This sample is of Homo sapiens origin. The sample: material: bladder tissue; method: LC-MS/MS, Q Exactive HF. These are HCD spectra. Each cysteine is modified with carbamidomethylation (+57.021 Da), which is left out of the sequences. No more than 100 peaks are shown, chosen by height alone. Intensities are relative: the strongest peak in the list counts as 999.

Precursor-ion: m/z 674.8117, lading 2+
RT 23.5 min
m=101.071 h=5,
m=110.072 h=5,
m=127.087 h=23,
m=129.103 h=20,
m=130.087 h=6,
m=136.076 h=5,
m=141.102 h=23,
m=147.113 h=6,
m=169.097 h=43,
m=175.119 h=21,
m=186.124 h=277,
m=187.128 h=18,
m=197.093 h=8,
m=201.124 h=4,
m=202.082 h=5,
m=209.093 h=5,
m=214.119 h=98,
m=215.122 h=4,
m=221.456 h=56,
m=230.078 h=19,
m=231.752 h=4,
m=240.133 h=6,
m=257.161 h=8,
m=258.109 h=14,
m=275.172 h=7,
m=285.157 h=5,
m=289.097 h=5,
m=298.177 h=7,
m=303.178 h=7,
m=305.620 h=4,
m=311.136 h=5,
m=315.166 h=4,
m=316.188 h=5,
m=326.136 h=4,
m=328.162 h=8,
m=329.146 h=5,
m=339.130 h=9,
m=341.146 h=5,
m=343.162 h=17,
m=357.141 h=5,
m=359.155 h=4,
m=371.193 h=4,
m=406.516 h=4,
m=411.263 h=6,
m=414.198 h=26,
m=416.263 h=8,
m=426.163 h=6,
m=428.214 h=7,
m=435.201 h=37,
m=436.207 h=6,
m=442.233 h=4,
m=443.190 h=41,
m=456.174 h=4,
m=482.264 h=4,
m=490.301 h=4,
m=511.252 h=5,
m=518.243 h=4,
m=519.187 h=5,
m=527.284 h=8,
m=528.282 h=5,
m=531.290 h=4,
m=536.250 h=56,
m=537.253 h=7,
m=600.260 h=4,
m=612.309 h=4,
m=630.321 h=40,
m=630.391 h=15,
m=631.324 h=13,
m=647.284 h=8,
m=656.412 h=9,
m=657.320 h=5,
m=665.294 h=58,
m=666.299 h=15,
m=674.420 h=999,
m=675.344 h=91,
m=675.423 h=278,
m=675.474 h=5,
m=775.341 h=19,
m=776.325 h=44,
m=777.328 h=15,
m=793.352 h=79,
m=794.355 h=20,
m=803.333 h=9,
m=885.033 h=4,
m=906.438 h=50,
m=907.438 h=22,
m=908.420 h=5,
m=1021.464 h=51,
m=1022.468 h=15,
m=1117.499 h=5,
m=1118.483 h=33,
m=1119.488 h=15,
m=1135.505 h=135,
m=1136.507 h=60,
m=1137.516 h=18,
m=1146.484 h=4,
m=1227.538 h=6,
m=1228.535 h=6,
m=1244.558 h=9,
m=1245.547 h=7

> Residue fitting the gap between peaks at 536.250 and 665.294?
The gap equals 129.044 and corresponds to glutamate (E), which has a residue mass of 129.043.

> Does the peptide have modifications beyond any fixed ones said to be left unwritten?
No, none to report.

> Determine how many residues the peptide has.
11 residues long.

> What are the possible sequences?
NVNDIQETCQK - 99%

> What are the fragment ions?
mz,ion
147.113,y1
275.172,y2
435.201,y3
536.250,y4
665.294,y5
793.352,y6
906.438,y7
1021.464,y8
1135.505,y9
214.119,b2
328.162,b3
443.190,b4
129.103,y1-H2O
130.087,y1-NH3
257.161,y2-H2O
518.243,y4-H2O
647.284,y5-H2O
775.341,y6-H2O
776.325,y6-NH3
1117.499,y9-H2O
1118.483,y9-NH3
197.093,b2-NH3
311.136,b3-NH3
426.163,b4-NH3
186.124,a2
202.082,internal ND-CO
230.078,internal ND
258.109,internal QE
289.097,internal CQ
329.146,internal VND
341.146,internal QET-H2O
343.162,internal NDI
359.155,internal QET
371.193,internal IQE
442.233,internal VNDI
519.187,internal QETC
101.071,imm(Q)
187.128,a2 M+1
215.122,b2 M+1
436.207,y3 M+1
537.253,y4 M+1
666.299,y5 M+1
777.328,y6-NH3 M+1
794.355,y6 M+1
907.438,y7 M+1
1022.468,y8 M+1
1119.488,y9-NH3 M+1
1136.507,y9 M+1
1137.516,y9 M+2

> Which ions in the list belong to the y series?
y1, y2, y3, y4, y5, y6, y7, y8 and y9.

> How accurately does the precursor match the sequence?
A theoretical m/z of 674.8117 puts the error at 0.0 ppm.